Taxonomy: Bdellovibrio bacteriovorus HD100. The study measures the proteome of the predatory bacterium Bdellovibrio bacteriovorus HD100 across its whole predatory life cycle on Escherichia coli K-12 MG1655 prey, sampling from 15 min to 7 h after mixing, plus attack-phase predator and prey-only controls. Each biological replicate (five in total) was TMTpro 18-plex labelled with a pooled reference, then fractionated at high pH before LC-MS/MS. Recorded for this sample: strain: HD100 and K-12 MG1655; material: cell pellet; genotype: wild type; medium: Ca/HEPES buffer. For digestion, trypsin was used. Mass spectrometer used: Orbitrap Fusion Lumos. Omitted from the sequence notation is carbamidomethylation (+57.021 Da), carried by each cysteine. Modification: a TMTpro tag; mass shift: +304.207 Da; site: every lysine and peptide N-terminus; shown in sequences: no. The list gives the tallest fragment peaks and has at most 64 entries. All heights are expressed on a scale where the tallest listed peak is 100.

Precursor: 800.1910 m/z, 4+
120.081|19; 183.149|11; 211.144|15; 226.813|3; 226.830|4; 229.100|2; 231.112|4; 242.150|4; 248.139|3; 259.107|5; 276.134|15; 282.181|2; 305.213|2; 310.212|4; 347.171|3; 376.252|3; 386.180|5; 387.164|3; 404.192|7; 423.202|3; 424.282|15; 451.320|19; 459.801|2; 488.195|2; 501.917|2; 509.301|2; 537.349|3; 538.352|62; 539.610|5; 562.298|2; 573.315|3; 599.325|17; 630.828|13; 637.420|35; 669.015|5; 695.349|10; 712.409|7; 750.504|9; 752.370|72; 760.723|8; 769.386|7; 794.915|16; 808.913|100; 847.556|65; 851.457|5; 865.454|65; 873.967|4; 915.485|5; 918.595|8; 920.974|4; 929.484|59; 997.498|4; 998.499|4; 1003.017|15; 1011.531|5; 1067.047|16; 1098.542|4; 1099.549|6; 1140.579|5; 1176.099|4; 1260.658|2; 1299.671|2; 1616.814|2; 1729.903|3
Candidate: AGAGIARDEDENLIQFQFAPLVSK
Confidence in the match: near certain, 99%
Lower-ranked matches: none close
Modified residues: only the fixed ones; Intensity explained: 83%; Backbone bonds with an ion: 16 of 23; Protein: Transporter (Bd1738, Q6MM98); Protein positions: 102-125; Protein's organism: Bdellovibrio bacteriovorus; Observed mass: 3196.735 Da
Fragment annotation: imm. F 120.081; internal PL-CO 183.149; internal PL 211.144; internal IQ 242.150; internal QF-CO 248.139; internal QF 276.134; internal APL 282.181; cleaved tag 305.213; y3-H2O 2+ 310.212; internal QFA 347.171; b1 376.252; internal QFQ 404.192; internal FQF 423.202; y5 2+ 424.282; y1 451.320; y6 2+ 459.801; y2 538.352; b9 2+ 573.315; b10 2+ 630.828; y3 637.420; b11 2+ 695.349; y4 750.504; b12 2+ 752.370; b13 2+ 808.913; y5 847.556; b14 2+ 865.454; y6 918.595; b15-NH3 2+ 920.974; b15 2+ 929.484; b16 2+ 1003.017; b17 2+ 1067.047; b18 2+ 1140.579; b19 2+ 1176.099; b10 1260.658; b13 1616.814; b14 1729.903